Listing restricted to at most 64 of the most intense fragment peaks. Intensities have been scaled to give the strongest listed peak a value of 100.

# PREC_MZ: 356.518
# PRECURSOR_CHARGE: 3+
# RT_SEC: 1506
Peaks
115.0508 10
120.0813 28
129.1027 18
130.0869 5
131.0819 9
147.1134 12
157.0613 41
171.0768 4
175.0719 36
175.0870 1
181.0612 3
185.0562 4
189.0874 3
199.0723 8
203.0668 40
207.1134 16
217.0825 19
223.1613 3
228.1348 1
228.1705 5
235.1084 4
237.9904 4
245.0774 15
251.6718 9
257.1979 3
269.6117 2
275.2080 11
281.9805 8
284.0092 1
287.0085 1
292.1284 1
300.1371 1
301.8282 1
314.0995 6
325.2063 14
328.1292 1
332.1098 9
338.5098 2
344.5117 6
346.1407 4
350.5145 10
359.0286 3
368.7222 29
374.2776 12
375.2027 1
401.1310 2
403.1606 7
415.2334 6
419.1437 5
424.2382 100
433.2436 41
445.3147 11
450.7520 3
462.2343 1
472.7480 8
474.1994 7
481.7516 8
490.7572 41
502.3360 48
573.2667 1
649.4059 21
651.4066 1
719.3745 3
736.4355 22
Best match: SDESFGAVKK (0.99)
Formula: C46H74N12O17 | Calculated mass: 1066.5295 Da | Matched intensity: 82% | Backbone bonds with an ion: 9 of 9 | Protein: NAD kinase (NADK, O95544) | Location: 150-159 | Species: Homo sapiens | Observed mass: 1066.532 Da | Order not shown by the fragments: none
Ions assigned: y1 at 147.11, y2 at 275.21, y3 at 374.28, y4 at 445.31, y4^2 at 223.16, y5 at 502.34, y5^2 at 251.67, y6 at 649.41, y6^2 at 325.21, y7 at 736.44, y7^2 at 368.72, y8^2 at 433.24, y9^2 at 490.76, b2 at 203.07, b3 at 332.11, b4 at 419.14, y1-18 at 129.10, y1-17 at 130.09, y2-18 at 257.20, y8-18^2 at 424.24, y9-18^2 at 481.75, b2-18 at 185.06, b3-18 at 314.10, b4-18 at 401.13, a2 at 175.07, parent-18^3 at 350.51, int(ES-28) at 189.09, int(ES-18) at 199.07, int(SF-28) at 207.11, int(ES) at 217.08, int(GAV) at 228.13, int(VK) at 228.17, int(SF) at 235.11, int(DE) at 245.08, int(SFG) at 292.13, int(FGAV) at 375.20, immonium F at 120.08

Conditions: Derived from Homo sapiens. MS2 fragmentation method: HCD.